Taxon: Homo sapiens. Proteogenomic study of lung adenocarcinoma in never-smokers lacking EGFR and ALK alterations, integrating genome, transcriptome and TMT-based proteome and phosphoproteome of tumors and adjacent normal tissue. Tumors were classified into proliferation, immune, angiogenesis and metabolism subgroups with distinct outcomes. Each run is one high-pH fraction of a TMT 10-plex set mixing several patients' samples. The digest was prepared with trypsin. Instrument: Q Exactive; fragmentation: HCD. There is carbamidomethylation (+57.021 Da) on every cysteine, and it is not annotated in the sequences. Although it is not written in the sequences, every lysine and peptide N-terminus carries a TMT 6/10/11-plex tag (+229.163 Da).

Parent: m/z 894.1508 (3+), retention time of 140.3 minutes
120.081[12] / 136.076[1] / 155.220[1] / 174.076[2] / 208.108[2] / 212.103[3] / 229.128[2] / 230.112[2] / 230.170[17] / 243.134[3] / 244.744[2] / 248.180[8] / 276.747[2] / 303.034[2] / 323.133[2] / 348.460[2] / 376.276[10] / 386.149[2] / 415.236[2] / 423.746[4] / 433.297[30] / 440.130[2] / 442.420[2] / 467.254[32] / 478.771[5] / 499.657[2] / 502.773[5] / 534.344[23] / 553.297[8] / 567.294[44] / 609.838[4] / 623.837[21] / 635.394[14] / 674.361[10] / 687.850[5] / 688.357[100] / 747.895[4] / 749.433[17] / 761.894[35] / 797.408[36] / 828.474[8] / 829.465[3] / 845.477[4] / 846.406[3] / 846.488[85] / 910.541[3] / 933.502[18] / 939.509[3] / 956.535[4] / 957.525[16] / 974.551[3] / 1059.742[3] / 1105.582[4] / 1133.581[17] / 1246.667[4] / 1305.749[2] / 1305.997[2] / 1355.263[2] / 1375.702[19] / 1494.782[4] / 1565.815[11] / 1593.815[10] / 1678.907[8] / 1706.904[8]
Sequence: RVTTMDAELEFAIQPNTTGK [firm, 99%]
Monoisotopic mass: 2679.4307 Da
Matched intensity: 87%
Termini: one end was not made by the enzyme
Fragment assignments:
imm(F) 120.081
int PN 212.103
tag ion 230.170
int EL 243.134
y1 376.276
y6-NH3++ 415.236
y6++ 423.746
y2 433.297
b6++ 467.254
y7-H2O++ 478.771
b7++ 502.773
y3 534.344
b8++ 567.294
b9++ 623.837
y4 635.394
b10++ 688.357
y5 749.433
b11++ 761.894
b12++ 797.408
y6-H2O 828.474
y6-NH3 829.465
y6 846.488
b6 933.502
y7-H2O 956.535
y7-NH3 957.525
y7 974.551
a8 1105.582
b8 1133.581
b9 1246.667
b10 1375.702
a12 1565.815
b12 1593.815
a13 1678.907
b13 1706.904